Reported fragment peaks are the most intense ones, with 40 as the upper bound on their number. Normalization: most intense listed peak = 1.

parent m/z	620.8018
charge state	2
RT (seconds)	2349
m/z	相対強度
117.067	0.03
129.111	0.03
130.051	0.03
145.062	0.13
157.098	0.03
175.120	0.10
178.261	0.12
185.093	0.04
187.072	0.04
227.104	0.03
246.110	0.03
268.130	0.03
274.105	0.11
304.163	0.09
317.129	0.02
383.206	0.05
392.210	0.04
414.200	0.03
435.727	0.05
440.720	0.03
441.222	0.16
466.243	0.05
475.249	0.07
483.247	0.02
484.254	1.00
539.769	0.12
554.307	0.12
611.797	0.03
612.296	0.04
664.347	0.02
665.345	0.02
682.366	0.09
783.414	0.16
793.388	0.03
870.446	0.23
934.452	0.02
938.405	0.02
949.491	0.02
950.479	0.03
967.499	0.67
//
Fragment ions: y(1) +R (175.120), y(2) +E (304.163), y(3) +H (441.222), y(4) +L (554.307), y(5) +Q (682.366), y(6) +T (783.414), y(6)^2 (392.210), y(7) +S (870.446), y(7)^2 (435.727), y(8) +P (967.499), y(8)^2 (484.254), b(2) +SG (145.062), b(3) +E (274.105), y(5)-NH3 (665.345), y(6)-H2O^2 (383.206), y(8)-H2O (949.491), y(8)-NH3 (950.479), y(8)-H2O^2 (475.249), y(9)-H2O^2 (539.769), a(2) (117.067), a(3) (246.110), p-H2O^2 (611.797), PS-CO internal (157.098), PS internal (185.093), GE internal (187.072), EP internal (227.104), PSTQ internal (414.200), PSTQLH internal (664.347), p-H2O^2 13C (612.296)
Candidate peptides: {"SGEPSTQLHER": "high"}
Elemental formula: C50H81N17O20; Calculated monoisotopic mass: 1239.5844 Da; Share of listed intensity explained: 90%; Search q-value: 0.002; Organism: Rhizobium etli; Specificity: one end was not made by the enzyme

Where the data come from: In terms of species, the sample is from Rhizobium etli CFN 42. Experimental condition: strain: CFN42; material: bacteroids from root nodules; setting: symbiosis with Phaseolus vulgaris; time: 18 days post-inoculation. Peptides were produced with trypsin as the protease. Spectra were recorded on LTQ using HCD fragmentation.